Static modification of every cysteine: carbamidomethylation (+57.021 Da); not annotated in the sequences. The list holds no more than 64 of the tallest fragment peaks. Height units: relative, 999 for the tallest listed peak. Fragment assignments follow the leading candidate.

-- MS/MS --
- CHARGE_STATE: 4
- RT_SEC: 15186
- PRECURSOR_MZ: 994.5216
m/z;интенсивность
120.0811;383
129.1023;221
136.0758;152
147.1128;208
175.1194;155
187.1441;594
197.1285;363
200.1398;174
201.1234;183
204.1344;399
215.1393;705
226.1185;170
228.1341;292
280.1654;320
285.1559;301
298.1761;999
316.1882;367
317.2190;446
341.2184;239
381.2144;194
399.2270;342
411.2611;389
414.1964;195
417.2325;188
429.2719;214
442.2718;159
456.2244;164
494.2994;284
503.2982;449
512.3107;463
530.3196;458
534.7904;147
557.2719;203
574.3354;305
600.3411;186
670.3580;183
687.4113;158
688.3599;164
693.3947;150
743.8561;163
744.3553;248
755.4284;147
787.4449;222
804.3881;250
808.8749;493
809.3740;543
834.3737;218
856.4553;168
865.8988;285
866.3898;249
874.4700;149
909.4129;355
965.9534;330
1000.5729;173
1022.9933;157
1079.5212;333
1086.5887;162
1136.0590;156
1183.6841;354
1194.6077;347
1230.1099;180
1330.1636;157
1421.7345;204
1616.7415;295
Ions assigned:
- 147.1128: y1
- 204.1344: y2
- 317.2190: y3
- 503.2982: y4
- 574.3354: y5
- 687.4113: y6
- 1616.7415: y13
- 808.8749: y13^2+
- 865.8988: y14^2+
- 909.4129: y15^2+
- 965.9534: y16^2+
- 1079.5212: y18^2+
- 1136.0590: y19^2+
- 1230.1099: y21^2+
- 1330.1636: y23^2+
- 215.1393: b2
- 316.1882: b3
- 429.2719: b4
- 530.3196: b5
- 755.4284: b8
- 129.1023: y1-H2O
- 197.1285: b2-H2O
- 298.1761: b3-H2O
- 411.2611: b4-H2O
- 512.3107: b5-H2O
- 1086.5887: b11-H2O
- 187.1441: a2
- 200.1398: int(IN-CO)
- 201.1234: int(SL)
- 226.1185: int(PGA)
- 228.1341: int(IN)
- 341.2184: int(INL)
- 417.2325: int(TTIT)
- 120.0811: immonium F
- 809.3740: y13^2+ isotope
Interpretation: ITTITPGAFTTLVSLSTINLLSNPFNCNCHLAWLGK
Confidence: almost certain
Mods: only the fixed ones
Monoisotopic mass: 3974.0434 Da
Error: +3.5 ppm
Protein match: Slit homolog 3 protein (SLIT3, O75094)
Residues: 641-676
Species: Homo sapiens

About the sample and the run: The origin of the sample is Homo sapiens. Sample conditions: material: cell line; strain: KURAMOCHI. The sample was digested using trypsin. The fragmentation method was HCD.